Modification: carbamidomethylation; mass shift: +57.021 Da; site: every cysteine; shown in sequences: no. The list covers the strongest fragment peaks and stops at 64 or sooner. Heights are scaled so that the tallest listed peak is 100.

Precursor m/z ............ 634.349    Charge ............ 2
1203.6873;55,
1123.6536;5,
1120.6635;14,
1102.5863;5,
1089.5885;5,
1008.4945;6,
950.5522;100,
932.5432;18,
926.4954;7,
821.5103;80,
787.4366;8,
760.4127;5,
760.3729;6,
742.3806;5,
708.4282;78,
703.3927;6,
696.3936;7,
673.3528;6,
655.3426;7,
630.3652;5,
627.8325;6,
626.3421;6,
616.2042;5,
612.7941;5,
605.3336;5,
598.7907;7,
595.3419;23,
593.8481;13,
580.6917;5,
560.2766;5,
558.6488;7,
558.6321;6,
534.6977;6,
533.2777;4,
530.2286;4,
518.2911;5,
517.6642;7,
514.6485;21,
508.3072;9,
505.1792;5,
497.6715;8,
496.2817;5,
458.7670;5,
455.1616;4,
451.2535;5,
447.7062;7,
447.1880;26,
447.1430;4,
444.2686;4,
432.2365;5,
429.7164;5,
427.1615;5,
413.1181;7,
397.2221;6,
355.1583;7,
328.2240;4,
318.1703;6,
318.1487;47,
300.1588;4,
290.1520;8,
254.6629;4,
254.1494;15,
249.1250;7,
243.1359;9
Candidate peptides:
- M[Oxidation]GIEILSFTIK (0.99)
Mods: oxidation on M1 | Matched intensity: 58% | Organism: Bos taurus | Observed mass: 1266.683 Da | Order not fixed by the main ion series: G2-I3, F8-T9, I10-K11
Fragment ions: {"FT internal": 249.1250, "b3-CH4SO": 254.1494, "a3": 290.1520, "b3": 318.1487, "b4": 447.1880, "y4": 508.3072, "b5": 560.2766, "y5": 595.3419, "b6-H2O": 655.3426, "b6": 673.3528, "b7-CH4SO": 696.3936, "y6": 708.4282, "b7-H2O": 742.3806, "y7": 821.5103, "y8-H2O": 932.5432, "y8": 950.5522, "b9": 1008.4945, "y10": 1120.6635}

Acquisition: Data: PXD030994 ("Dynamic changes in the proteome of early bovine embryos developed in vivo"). Organism: Bos taurus. The sample: strain: Holstein (donor dams); material: pooled embryos; setting: developed in vivo; time: 8-12 cell stage. The proteins were cleaved with trypsin. The mass spectrometer was timsTOF Pro.